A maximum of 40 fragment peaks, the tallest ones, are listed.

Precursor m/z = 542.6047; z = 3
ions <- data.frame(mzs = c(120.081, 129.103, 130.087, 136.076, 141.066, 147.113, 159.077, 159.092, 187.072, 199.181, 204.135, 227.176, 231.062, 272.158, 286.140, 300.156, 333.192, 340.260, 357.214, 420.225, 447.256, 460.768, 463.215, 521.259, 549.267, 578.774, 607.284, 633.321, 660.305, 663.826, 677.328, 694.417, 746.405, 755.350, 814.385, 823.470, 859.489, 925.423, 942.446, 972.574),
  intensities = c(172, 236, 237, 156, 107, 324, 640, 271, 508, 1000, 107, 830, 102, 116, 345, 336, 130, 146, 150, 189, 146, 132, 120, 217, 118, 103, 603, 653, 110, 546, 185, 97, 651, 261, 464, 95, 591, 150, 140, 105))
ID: DAILGDVQHQESWK - 99%
Mods: none | Monoisotopic mass: 1624.7845 Da | Precursor mass error: +4.8 ppm | Explained intensity: 68% | Bond coverage: 12 of 13 | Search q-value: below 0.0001 | Measured neutral mass: 1624.792 Da
Peak identities: 129.10 is y1-H2O, 130.09 is y1-NH3, 147.11 is y1, 159.08 is a2, 159.09 is imm(W), 187.07 is b2, 199.18 is int(IL-CO), 227.18 is int(IL), 272.16 is a3, 286.14 is int(LGD), 300.16 is b3, 333.19 is y2, 420.23 is y3, 463.22 is y7-NH3 2+, 521.26 is y8 2+, 549.27 is y4, 578.77 is y9 2+, 607.28 is y10 2+, 660.31 is y5-NH3, 663.83 is y11 2+, 677.33 is y5, 814.39 is y6, 925.42 is y7-NH3, 942.45 is y7

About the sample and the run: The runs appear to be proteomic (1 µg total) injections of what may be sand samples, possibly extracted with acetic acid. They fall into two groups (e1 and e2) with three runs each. The peptides come from proteins digested with trypsin. Peptides were fragmented with HCD.